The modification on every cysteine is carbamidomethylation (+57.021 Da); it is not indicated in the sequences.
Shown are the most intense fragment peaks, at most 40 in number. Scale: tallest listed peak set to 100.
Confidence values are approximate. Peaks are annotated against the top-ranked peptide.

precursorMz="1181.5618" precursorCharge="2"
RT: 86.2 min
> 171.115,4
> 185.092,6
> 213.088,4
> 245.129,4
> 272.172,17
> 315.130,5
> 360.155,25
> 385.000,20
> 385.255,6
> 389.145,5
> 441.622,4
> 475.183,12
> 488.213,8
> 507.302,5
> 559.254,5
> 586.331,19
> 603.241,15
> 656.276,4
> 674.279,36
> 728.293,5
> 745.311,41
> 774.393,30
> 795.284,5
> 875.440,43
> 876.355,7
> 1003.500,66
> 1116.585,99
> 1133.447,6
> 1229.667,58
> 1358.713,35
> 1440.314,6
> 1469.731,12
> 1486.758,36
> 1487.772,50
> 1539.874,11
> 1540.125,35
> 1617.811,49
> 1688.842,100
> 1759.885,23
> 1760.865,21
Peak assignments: 272.17 (y2 +PR); 385.26 (y3 +L); 586.33 (y5 +SN); 774.39 (y7 +GM); 875.44 (y8 +T); 1003.50 (y9 +Q); 1116.59 (y10 +I); 1229.67 (y11 +I); 1358.71 (y12 +E); 1486.76 (y13 +Q); 1617.81 (y14 +M); 1688.84 (y15 +A); 1759.89 (y16 +A); 213.09 (b2 +DP); 360.16 (b3 +F); 475.18 (b4 +D); 603.24 (b5 +Q); 674.28 (b6 +A); 745.31 (b7 +A); 876.36 (b8 +M); 1133.45 (b10 +QE); 1469.73 (y13-NH3); 728.29 (b7-NH3); 185.09 (a2); 245.13 (internal PF); 315.13 (internal DQA); 488.21 (internal PFDQ); 559.25 (internal PFDQA); 1487.77 (y13 13C)
Top candidate: DPFDQAAMQEIIQTGMSNLPR (0.99)
PTMs: none | Formula: C100H160N28O34S2 | Error: -0.1 ppm | Matched intensity: 87% | Cleavages seen: 16 of 20 | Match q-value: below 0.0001 | Protein match: ABC transporter permease (FUT82_09550, A0A0B7GY95) | Residues: 244-264 | Order taken from the database: D1-P2, G15-M16, S17-N18, P20-R21

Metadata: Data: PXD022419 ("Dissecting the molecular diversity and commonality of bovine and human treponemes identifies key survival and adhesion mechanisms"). Experimental condition: organism: Treponema phagedenis; material: cell pellet. Proteins were proteolysed with trypsin. The mass spectrometer used for acquisition was Q Exactive.